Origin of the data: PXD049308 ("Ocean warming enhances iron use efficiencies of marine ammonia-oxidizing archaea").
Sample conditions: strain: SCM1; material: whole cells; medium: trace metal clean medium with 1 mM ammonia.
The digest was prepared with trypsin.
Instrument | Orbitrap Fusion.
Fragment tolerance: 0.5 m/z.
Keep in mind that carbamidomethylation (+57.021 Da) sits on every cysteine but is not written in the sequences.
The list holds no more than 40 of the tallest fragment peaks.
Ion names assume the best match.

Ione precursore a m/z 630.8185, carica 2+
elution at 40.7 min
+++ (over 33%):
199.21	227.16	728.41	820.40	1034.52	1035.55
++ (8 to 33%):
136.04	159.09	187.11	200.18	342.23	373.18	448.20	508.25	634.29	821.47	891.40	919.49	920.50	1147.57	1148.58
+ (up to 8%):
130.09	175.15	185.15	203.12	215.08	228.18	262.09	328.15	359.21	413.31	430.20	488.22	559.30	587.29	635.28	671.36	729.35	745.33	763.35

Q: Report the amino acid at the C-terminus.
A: Lysine, written K.

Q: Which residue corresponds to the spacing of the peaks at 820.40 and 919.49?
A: For a gap of 99.09, the match is valine (V), with residue mass 99.07.

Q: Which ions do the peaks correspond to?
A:
m/z 262.09: y2
m/z 448.20: y3
m/z 634.29: y4
m/z 763.35: y5
m/z 820.40: y6
m/z 919.49: y7
m/z 1034.52: y8
m/z 1147.57: y9
m/z 227.16: b2
m/z 342.23: b3
m/z 130.09: y1-17
m/z 430.20: y3-18
m/z 745.33: y5-18
m/z 373.18: y5-18(2+)
m/z 199.21: a2
m/z 413.31: a4
m/z 159.09: W immonium
m/z 635.28: y4 isotope
m/z 821.47: y6 isotope
m/z 920.50: y7 isotope
m/z 1035.55: y8 isotope
m/z 1148.58: y9 isotope

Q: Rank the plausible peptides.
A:
* ILDVGEWWDK 99%

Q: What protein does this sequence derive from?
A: 1,4-dihydroxy-6-naphtoate synthase (mqnD, A9A4F3), residues 160 to 169.

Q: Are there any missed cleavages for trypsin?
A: It has none.

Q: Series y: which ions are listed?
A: y2, y3, y4, y5, y6, y7, y8 and y9.

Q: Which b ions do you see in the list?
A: b2 and b3.